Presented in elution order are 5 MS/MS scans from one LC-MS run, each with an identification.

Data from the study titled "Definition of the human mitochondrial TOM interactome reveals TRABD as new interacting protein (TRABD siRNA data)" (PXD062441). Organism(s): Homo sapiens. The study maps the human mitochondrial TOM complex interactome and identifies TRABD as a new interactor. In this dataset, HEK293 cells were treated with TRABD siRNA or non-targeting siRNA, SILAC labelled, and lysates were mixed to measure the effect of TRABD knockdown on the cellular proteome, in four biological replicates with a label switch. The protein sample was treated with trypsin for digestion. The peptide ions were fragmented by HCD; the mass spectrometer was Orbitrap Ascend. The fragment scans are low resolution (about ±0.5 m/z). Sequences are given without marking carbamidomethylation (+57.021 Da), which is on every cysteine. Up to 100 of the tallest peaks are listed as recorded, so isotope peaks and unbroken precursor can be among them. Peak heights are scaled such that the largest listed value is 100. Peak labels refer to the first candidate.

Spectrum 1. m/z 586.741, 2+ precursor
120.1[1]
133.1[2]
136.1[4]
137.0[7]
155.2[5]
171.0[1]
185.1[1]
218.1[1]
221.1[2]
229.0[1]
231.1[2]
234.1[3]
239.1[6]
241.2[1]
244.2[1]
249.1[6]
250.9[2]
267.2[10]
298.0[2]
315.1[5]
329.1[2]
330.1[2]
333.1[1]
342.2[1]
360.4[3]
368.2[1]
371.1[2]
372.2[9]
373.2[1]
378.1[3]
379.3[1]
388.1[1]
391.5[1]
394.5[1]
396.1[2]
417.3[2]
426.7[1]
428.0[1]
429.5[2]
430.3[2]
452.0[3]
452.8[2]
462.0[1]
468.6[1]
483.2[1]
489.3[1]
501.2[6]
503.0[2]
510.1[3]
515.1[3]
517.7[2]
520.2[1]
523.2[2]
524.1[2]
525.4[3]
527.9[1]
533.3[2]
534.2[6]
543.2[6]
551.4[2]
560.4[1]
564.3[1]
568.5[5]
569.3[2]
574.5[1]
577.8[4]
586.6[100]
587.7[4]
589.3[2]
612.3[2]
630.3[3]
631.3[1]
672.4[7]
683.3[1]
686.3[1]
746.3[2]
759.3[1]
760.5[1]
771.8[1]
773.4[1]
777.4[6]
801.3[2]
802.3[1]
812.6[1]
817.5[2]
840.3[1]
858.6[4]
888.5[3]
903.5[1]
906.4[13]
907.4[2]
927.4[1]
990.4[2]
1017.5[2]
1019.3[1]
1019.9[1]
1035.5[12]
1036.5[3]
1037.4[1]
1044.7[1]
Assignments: 155.2 [y1] | 315.1 [y2] | 372.2 [y3] | 501.2 [y4] | 630.3 [y5] | 777.4 [y6] | 906.4 [y7] | 1035.5 [y8] | 267.2 [b2] | 543.2 [b4] | 672.4 [b5] | 801.3 [b6] | 612.3 [y5-H2O] | 249.1 [b2-H2O] | 378.1 [b3-H2O] | 239.1 [a2] | 368.2 [a3] | 577.8 [prec-H2O²⁺] | 120.1 [immonium F] | 373.2 [y3 isotope] | 631.3 [y5 isotope] | 802.3 [b6 isotope] | 907.4 [y7 isotope] | 1036.5 [y8 isotope]
Proposed sequence: HEEFEEGCK(+8.01) (secure)
PTMs: a heavy SILAC label on K9; Explained intensity: 33%

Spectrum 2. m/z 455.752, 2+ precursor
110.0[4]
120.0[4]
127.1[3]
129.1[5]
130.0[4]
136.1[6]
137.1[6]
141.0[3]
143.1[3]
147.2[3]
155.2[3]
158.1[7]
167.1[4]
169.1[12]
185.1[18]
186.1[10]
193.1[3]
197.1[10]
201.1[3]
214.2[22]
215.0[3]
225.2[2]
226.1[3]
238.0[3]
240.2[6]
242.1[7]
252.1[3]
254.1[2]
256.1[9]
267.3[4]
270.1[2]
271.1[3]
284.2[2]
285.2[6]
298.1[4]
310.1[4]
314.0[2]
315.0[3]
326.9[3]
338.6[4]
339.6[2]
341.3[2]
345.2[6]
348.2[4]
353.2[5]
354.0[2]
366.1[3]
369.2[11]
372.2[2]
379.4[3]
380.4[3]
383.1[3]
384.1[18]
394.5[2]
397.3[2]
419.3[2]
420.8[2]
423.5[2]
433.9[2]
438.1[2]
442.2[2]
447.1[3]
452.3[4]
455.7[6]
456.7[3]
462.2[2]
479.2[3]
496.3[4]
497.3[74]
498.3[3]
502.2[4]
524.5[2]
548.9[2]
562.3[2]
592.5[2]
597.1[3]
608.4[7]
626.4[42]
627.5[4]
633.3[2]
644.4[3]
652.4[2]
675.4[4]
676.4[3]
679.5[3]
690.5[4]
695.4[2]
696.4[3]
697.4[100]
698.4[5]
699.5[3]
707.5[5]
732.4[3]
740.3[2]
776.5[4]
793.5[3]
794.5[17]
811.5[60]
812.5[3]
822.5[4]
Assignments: 185.1 [y1] | 256.1 [y2] | 384.1 [y3] | 497.3 [y4] | 626.4 [y5] | 697.4 [y6] | 811.5 [y7] | 214.2 [b2] | 285.2 [b3] | 167.1 [y1-H2O] | 794.5 [y7-NH3] | 197.1 [b2-NH3] | 267.3 [b3-H2O] | 498.3 [y4 isotope] | 627.5 [y5 isotope] | 698.4 [y6 isotope] | 812.5 [y7 isotope]
Proposed sequence: VNAELQAR(+10.01) (secure)
PTMs: a heavy SILAC label on R8; Explained intensity: 58%; Source protein: Apoptosis-inducing factor 1, mitochondrial (AIFM1, O95831)

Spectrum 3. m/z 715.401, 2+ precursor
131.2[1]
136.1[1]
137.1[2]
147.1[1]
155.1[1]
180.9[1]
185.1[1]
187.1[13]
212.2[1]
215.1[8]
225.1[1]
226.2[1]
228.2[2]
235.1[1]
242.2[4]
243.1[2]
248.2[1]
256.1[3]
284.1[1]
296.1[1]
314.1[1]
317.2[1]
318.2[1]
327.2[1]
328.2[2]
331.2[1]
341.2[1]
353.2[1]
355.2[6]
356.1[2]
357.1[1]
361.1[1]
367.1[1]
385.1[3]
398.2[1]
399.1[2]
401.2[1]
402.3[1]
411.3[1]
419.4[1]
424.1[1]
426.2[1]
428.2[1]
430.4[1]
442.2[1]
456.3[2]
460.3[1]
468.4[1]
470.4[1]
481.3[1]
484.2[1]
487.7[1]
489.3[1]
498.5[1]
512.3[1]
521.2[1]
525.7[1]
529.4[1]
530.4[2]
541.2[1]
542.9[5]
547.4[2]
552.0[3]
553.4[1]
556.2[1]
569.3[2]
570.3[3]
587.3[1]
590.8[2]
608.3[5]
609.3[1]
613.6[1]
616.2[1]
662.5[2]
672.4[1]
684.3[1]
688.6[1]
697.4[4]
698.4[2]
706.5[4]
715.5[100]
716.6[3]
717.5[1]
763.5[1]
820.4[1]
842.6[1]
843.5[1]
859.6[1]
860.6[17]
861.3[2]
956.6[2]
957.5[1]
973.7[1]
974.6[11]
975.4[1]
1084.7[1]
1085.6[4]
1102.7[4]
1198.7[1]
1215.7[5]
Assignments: 155.1 [y1] | 419.4 [y3] | 547.4 [y4] | 662.5 [y5] | 763.5 [y6] | 860.6 [y7] | 974.6 [y8] | 487.7 [y8²⁺] | 1102.7 [y9] | 552.0 [y9²⁺] | 1215.7 [y10] | 608.3 [y10²⁺] | 215.1 [b2] | 328.2 [b3] | 456.3 [b4] | 570.3 [b5] | 137.1 [y1-H2O] | 529.4 [y4-H2O] | 530.4 [y4-NH3] | 842.6 [y7-H2O] | 956.6 [y8-H2O] | 1084.7 [y9-H2O] | 1085.6 [y9-NH3] | 542.9 [y9-H2O²⁺] | 1198.7 [y10-NH3] | 553.4 [b5-NH3] | 187.1 [a2] | 706.5 [prec-H2O²⁺] | 843.5 [y7-H2O isotope] | 975.4 [y8 isotope]
Proposed sequence: TIIQNPTDQQK(+8.01)K(+8.01) (secure)
PTMs: a heavy SILAC label on K11 and a heavy SILAC label on K12; Explained intensity: 36%; Source protein: Proliferation-associated protein 2G4 (PA2G4, Q9UQ80)

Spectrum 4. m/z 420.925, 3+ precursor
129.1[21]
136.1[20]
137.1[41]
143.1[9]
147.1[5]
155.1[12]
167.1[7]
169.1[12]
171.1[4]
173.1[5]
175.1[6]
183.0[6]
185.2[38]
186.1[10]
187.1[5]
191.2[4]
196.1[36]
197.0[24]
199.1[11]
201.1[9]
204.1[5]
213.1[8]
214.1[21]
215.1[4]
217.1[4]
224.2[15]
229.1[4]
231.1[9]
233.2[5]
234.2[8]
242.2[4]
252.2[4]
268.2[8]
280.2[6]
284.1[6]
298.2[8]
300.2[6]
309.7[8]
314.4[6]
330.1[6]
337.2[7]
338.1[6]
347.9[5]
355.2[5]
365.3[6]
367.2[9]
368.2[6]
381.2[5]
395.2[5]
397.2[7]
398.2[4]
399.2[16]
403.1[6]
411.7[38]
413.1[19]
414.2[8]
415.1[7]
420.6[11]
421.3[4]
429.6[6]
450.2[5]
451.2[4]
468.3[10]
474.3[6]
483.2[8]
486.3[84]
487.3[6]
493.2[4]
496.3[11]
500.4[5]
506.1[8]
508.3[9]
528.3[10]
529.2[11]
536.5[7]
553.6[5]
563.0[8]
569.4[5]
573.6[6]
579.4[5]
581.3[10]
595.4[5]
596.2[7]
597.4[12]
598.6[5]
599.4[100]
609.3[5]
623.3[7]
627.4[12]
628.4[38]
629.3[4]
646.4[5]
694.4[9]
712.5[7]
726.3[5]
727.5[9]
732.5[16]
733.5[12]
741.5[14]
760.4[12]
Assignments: 155.1 [y1] | 268.2 [y2] | 367.2 [y3] | 496.3 [y4] | 597.4 [y5] | 760.4 [y6] | 563.0 [y9²⁺] | 365.3 [b3] | 137.1 [y1-H2O] | 136.1 [immonium Y] | 598.6 [y5 isotope]
Proposed sequence: K(+8.01)IDK(+8.01)YTEVLK(+8.01) (probable)
PTMs: a heavy SILAC label on K1, a heavy SILAC label on K4 and a heavy SILAC label on K10; Explained intensity: 13%; Source protein: Large ribosomal subunit protein uL13 (RPL13A, P40429)

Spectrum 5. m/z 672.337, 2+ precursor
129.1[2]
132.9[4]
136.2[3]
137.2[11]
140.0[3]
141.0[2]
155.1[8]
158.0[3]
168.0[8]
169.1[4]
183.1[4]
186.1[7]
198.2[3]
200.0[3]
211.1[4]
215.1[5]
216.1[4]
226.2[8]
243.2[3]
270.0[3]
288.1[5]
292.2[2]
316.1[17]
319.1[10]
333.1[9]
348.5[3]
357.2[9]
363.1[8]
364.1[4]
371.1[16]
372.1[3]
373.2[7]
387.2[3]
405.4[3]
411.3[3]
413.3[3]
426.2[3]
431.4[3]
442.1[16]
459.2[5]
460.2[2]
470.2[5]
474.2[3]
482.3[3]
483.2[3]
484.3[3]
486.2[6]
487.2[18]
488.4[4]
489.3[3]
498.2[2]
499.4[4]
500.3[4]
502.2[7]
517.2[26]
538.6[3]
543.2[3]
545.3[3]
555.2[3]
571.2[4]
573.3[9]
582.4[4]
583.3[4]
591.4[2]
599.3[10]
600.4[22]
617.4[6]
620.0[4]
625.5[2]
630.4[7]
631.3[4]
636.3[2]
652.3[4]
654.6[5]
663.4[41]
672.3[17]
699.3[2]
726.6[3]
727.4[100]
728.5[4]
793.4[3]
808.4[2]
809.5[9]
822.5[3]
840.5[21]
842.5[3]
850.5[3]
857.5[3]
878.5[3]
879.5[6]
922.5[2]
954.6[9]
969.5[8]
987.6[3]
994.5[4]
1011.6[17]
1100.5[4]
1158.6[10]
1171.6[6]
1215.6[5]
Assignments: 155.1 [y1] | 226.2 [y2] | 357.2 [y3] | 517.2 [y4] | 630.4 [y5] | 727.4 [y6] | 840.5 [y7] | 954.6 [y8] | 1011.6 [y9] | 1158.6 [y10] | 1215.6 [y11] | 186.1 [b2] | 333.1 [b3] | 617.4 [b6] | 987.6 [b9] | 137.2 [y1-H2O] | 500.3 [y4-NH3] | 994.5 [y9-NH3] | 168.0 [b2-H2O] | 316.1 [b3-NH3] | 373.2 [b4-NH3] | 486.2 [b5-H2O] | 487.2 [b5-NH3] | 599.3 [b6-H2O] | 600.4 [b6-NH3] | 809.5 [b8-H2O] | 969.5 [b9-H2O] | 1100.5 [b10-H2O] | 1171.6 [b11-H2O] | 158.0 [a2] | 663.4 [prec-H2O²⁺] | 488.4 [b5-NH3 isotope] | 631.3 [y5 isotope] | 728.5 [y6 isotope]
Proposed sequence: QGFGNLPICMAK(+8.01) (secure)
PTMs: a heavy SILAC label on K12; Explained intensity: 61%